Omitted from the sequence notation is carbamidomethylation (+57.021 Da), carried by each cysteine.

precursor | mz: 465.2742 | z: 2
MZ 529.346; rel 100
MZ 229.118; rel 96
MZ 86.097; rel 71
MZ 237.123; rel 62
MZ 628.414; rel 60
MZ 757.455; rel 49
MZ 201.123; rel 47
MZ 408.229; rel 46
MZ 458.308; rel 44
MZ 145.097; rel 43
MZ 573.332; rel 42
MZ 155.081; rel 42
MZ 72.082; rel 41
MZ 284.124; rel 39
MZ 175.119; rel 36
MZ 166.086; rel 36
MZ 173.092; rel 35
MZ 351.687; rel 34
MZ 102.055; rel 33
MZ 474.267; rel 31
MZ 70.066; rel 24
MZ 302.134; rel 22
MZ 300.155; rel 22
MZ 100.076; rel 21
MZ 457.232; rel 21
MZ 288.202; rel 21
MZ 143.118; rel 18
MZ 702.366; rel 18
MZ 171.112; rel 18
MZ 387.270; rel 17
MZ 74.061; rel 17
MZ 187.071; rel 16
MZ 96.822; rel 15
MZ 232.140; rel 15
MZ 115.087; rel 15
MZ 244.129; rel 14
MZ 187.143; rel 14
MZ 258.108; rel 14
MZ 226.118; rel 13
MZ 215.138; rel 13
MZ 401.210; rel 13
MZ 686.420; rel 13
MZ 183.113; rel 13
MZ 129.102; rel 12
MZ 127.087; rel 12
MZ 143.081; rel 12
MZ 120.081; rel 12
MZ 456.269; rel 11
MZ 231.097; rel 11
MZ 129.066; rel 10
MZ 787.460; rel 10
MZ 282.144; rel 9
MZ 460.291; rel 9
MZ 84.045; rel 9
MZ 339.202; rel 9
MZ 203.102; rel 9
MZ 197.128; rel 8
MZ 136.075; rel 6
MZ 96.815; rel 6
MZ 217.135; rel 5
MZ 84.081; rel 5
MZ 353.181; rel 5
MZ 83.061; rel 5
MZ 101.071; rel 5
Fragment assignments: {"immonium V": 72.082, "immonium T": 74.061, "immonium E-H2O": 84.045, "immonium L/I": 86.097, "immonium E": 102.055, "int AA-CO": 115.087, "int AA": 143.081, "int VA-CO": 143.118, "a2": 145.097, "b2-H2O": 155.081, "int VA": 171.112, "b2": 173.092, "y1": 175.119, "int EV-CO": 201.123, "int TE-CO": 203.102, "int EV": 229.118, "int TE": 231.097, "int EVA-H2O": 282.144, "b3-H2O": 284.124, "y2": 288.202, "int EVA": 300.155, "b3": 302.134, "y3": 387.270, "p-H2O²⁺": 456.269, "y4": 458.308, "y5": 529.346, "y6": 628.414, "y7": 757.455}
Interpretation: ATEVAAVLR (near certain)
Calculated monoisotopic mass: 928.5342 Da
Precursor mass error: -0.4 ppm
Cleavages seen: 7 of 8
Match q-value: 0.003
Stretches of unproven order: A1-T2

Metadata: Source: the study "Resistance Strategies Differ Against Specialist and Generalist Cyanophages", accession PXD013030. The peptides result from digestion with trypsin. The spectra come from Q Exactive, and fragmentation was by HCD.